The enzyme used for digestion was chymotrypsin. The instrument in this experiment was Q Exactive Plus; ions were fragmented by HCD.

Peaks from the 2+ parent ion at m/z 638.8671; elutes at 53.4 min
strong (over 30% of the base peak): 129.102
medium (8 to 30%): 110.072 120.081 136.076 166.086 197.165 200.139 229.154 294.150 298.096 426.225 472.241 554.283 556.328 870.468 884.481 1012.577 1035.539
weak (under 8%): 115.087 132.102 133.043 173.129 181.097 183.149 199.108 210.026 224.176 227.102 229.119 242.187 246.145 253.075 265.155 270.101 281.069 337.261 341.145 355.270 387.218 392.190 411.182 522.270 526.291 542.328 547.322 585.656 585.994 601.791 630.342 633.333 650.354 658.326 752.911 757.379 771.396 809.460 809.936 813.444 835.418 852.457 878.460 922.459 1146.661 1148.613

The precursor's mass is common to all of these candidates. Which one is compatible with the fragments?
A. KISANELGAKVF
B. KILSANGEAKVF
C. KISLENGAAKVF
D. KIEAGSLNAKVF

B

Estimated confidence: 0.99
Ion assignments:
immonium F 120.081
y1 166.086
b2-H2O 224.176
b2 242.187
y2 265.155
b3-H2O 337.261
b3 355.270
b11-H2O²⁺ 547.322
b11²⁺ 556.328
y6 650.354
b8 813.444
y8 835.418
b9 884.481
y9 922.459
b10 1012.577
y10 1035.539
y11 1148.613